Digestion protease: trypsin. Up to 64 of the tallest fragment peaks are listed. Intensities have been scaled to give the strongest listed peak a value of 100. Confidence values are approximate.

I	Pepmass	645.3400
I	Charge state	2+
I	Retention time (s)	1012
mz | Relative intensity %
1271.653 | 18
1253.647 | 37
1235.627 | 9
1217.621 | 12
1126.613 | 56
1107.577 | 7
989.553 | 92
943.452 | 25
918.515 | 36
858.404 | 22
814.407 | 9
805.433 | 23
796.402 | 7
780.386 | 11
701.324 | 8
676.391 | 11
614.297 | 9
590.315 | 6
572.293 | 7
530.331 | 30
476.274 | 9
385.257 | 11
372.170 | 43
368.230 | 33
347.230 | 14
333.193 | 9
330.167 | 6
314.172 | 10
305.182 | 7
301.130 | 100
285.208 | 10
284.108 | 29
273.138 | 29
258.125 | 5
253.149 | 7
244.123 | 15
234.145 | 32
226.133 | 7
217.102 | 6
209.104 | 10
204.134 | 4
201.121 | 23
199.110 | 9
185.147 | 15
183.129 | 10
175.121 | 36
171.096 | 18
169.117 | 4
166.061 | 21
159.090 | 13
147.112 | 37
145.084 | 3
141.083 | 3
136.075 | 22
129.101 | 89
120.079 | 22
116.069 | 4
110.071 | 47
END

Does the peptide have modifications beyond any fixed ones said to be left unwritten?
No modification to report.

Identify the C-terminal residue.
K, lysine.

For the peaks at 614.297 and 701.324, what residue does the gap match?
Peak-to-peak difference 87.027; matches serine (S), residue mass 87.032.

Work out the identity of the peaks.
imm(H) 110.071 | imm(Y) 136.075 | y1 147.112 | internal-HA 209.104 | y2 234.145 | a2 273.138 | b2 301.130 | internal-AIE 314.172 | internal-IES 330.167 | y3 347.230 | b3 372.170 | y4 476.274 | b10++ 572.293 | b5 614.297 | y6 676.391 | b6 701.324 | b7-H2O 796.402 | y7 805.433 | b7 814.407 | y8 918.515 | b8 943.452 | y9 989.553 | y10 1126.613

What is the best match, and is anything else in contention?
YHAIESLEISK, 0.99